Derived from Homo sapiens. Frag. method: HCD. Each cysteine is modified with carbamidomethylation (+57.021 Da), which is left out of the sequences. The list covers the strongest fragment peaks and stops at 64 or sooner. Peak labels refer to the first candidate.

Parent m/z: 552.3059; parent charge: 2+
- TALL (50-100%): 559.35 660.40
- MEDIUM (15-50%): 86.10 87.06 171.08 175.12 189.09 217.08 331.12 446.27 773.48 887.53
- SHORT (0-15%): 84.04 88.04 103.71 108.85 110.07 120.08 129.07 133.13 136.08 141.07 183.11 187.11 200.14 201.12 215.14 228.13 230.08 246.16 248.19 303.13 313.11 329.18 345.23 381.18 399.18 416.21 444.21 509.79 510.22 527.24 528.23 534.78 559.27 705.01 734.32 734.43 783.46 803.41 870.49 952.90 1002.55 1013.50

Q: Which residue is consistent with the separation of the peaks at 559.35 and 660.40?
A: The spacing of 101.05 matches threonine (T), whose residue mass is 101.05.

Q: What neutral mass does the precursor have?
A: 1102.597 Da. Working: subtract the proton mass 1.00728 from the m/z, then multiply by 2.

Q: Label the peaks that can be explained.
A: imm(L/I) = 86.10; imm(N) = 87.06; imm(D) = 88.04; y1 = 175.12; internal-TV-H2O = 183.11; a2 = 189.09; internal-NL-CO = 200.14; internal-TV = 201.12; internal-LT = 215.14; b2 = 217.08; internal-NL = 228.13; internal-DN = 230.08; y2 = 246.16; a3 = 303.13; b3-H2O = 313.11; b3 = 331.12; y3 = 345.23; a4 = 416.21; b4 = 444.21; y4 = 446.27; b5-H2O = 527.24; b5-NH3 = 528.23; y5 = 559.35; y6 = 660.40; y7 = 773.48; y8-NH3 = 870.49; y8 = 887.53; y9 = 1002.55

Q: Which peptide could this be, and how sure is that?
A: TDNLTLTVAR
Posterior probability: 0.99